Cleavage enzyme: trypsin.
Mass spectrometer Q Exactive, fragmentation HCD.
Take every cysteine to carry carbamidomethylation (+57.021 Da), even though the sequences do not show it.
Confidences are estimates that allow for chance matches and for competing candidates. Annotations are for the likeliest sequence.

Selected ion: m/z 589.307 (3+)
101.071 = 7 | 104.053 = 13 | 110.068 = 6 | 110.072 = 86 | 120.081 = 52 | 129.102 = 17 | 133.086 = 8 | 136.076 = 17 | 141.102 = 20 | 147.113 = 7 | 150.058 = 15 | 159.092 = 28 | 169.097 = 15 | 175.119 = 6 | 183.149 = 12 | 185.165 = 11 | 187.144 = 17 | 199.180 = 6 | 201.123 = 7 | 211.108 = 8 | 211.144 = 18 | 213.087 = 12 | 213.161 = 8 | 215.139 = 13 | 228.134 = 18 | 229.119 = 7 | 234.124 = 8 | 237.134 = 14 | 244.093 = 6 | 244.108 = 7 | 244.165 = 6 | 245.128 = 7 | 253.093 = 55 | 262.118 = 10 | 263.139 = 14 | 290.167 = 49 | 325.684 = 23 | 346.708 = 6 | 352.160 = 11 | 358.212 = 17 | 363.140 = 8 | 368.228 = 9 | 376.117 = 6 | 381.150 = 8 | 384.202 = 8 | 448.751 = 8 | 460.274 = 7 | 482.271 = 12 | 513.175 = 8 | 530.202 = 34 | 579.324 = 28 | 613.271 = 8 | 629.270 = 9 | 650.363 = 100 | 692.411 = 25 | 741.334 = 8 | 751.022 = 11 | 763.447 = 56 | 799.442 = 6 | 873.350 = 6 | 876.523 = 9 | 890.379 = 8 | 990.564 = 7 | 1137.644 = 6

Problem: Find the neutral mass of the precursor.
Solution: Subtract 1.00728 from the m/z and multiply the result by 3: 1764.899 Da.

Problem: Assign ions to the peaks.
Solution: 150.058 [y1 +M]; 530.202 [y4 +HDQ]; 629.270 [y5 +V]; 890.379 [y7 +NF]; 169.097 [b2 +AP]; 650.363 [b6]; 325.684 [b6 2+]; 763.447 [b7 +I]; 876.523 [b8 +L]; 990.564 [b9 +N]; 1137.644 [b10 +F]; 376.117 [y3-NH3]; 513.175 [y4-NH3]; 873.350 [y7-NH3]; 141.102 [a2]; 183.149 [int(PI-CO)]; 201.123 [int(DI-CO)]; 211.144 [int(PI)]; 213.087 [int(PD)]; 228.134 [int(LN)]; 229.119 [int(DI)]; 234.124 [int(NF-CO)]; 237.134 [int(VH)]; 244.093 [int(DQ)]; 253.093 [int(HD)]; 262.118 [int(NF)]; 352.160 [int(VHD)]; 381.150 [int(HDQ)]; 384.202 [int(FVH)]; 482.271 [int(IRPD)]; 579.324 [int(PIRPD)]; 692.411 [int(PIRPDI)]; 101.071 [immonium Q]; 104.053 [immonium M]; 110.072 [immonium H]; 120.081 [immonium F]

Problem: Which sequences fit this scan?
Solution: APIRPDILNFVHDQM (confidence 0.99)

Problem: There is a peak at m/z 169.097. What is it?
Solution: m/z 169.097 is due to b2, that is, the first 2 residues (AP), charge 1+.